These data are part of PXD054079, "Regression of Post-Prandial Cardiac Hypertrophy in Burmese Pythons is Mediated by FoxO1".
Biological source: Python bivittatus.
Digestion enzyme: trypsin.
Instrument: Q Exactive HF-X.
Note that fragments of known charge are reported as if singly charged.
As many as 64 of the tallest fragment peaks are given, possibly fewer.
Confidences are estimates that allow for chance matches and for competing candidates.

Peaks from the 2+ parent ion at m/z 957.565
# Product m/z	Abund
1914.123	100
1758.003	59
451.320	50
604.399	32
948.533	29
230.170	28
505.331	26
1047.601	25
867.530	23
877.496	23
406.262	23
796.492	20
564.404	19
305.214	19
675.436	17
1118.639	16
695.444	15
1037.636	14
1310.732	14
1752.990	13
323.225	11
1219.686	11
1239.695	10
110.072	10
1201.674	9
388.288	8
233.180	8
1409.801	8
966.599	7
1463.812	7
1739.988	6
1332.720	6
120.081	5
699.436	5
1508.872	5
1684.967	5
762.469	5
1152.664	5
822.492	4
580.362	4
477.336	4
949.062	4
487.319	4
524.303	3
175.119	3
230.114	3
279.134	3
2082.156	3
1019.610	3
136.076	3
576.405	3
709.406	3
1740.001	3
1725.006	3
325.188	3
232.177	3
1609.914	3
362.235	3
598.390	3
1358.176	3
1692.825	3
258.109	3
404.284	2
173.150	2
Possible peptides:
1. [+304.2071]-TVVASDAVATMLK[+304.2071] (prob. 99%)
Modifications: a TMTpro tag on the N-terminus and a TMTpro tag on K13 | Elemental formula: C72[13C]14H150N16[15N]4O25S | Monoisotopic mass: 1913.1153 Da | Explained intensity: 71% | Bond coverage: 12 of 12 | Source protein: Titin (TTN, A0A9F5I8Y1) | Location: 23060-23072 | Measured neutral mass: 1913.115 Da | Order not fixed by the main ion series: none
Marked peaks:
mz,ion
451.320,y(1)+ +K[+304.2071]
564.404,y(2)+ +L
695.444,y(3)+ +M
796.492,y(4)+ +T
867.530,y(5)+ +A
966.599,y(6)+ +V
1037.636,y(7)+ +A
1152.664,y(8)+ +D
1239.695,y(9)+ +S
1310.732,y(10)+ +A
1409.801,y(11)+ +V
1508.872,y(12)+ +V
406.262,b(1)+ +[+304.2071]-T
505.331,b(2)+ +V
604.399,b(3)+ +V
675.436,b(4)+ +A
762.469,b(5)+ +S
877.496,b(6)+ +D
948.533,b(7)+ +A
1047.601,b(8)+ +V
1118.639,b(9)+ +A
1219.686,b(10)+ +T
1463.812,b(12)+ +ML
487.319,b(2)-H2O+
1201.674,b(10)-H2O+
1332.720,b(11)-H2O+
477.336,a(2)+
576.405,a(3)+
1019.610,a(8)+
1914.123,precursor+
305.214,whole tag